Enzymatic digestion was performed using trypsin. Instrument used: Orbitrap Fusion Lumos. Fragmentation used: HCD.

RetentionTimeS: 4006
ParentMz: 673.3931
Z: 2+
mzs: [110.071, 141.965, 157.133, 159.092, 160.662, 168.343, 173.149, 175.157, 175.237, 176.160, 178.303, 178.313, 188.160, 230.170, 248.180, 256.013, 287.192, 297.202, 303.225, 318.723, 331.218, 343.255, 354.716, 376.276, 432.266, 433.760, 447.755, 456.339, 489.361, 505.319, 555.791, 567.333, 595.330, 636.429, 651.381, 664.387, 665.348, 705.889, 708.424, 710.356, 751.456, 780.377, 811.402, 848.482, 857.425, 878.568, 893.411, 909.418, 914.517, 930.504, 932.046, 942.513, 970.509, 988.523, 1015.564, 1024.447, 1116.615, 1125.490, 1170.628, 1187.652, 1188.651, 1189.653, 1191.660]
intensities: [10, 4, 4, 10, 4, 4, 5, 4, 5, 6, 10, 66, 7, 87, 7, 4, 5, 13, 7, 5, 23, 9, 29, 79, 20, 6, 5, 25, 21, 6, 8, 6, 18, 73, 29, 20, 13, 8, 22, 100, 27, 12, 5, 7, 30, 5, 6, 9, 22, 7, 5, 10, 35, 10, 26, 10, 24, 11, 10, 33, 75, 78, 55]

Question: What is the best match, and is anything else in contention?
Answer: (+229.16)-TTYDFIK(+229.16)
P(correct): 99%
Not ruled out: none

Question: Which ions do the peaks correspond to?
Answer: 230.170 whole tag | 303.225 a1 | 331.218 b1 | 376.276 y1 | 432.266 b2 | 489.361 y2 | 567.333 a3 | 595.330 b3 | 636.429 y3 | 664.387 precursor-H2O 2+ | 710.356 b4 | 751.456 y4 | 857.425 b5 | 914.517 y5 | 942.513 a6 | 970.509 b6 | 1015.564 y6
Probably co-isolated: (+229.16)-ILHDWTDEDC(+57.02)EK(+229.16)/3 at m/z 673.67, with 456.339 b2 | 505.319 y2 | 665.348 y3 | 708.424 b4 | 780.377 y4 | 909.418 y5 | 1024.447 y6 | 1125.490 y7